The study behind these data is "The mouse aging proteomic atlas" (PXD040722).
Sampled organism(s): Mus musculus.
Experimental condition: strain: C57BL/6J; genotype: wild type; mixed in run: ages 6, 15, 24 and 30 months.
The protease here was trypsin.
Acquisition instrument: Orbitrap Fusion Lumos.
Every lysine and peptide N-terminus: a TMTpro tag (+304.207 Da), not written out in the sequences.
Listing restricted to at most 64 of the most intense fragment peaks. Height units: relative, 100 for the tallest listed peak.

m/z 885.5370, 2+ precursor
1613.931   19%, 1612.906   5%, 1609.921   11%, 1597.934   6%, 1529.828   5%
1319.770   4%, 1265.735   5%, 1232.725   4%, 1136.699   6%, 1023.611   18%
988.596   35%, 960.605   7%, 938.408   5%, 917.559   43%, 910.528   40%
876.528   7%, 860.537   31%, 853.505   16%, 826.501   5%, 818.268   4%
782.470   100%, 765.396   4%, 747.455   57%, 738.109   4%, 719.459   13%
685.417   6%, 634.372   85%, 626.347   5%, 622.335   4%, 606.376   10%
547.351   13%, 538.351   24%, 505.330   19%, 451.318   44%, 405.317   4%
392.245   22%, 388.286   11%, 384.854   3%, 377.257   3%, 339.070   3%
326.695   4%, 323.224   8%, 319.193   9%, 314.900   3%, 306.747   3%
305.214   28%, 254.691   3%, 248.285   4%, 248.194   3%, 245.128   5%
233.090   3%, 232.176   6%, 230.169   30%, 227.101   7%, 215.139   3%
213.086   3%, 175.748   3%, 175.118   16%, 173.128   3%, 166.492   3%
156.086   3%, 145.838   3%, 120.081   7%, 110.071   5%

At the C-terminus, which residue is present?
Lysine (K).

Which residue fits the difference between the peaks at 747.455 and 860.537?
The interval measures 113.082 and matches leucine or isoleucine (L/I), residue mass 113.084.

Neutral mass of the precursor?
With 1.00728 as the proton mass, (m/z − 1.00728) × 2 = 1769.059 Da.

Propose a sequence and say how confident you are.
#1 SLEIIGAPFSK (confidence 99%)

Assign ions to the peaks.
782.470 = y4 | 634.372 = b3 | 747.455 = b4 | 451.318 = y1 | 917.559 = b6 | 910.528 = y6 | 988.596 = b7 | 860.537 = b5 | 305.214 = tag ion | 538.351 = y2 | 392.245 = b1 | 505.330 = b2 | 1023.611 = y7 | 853.505 = y5 | 719.459 = a4 | 606.376 = a3 | 120.081 = imm F | 960.605 = a7 | 876.528 = p-H2O^2 | 685.417 = y3 | 1136.699 = y8 | 245.128 = internal-PF | 1265.735 = y9 | 1232.725 = b9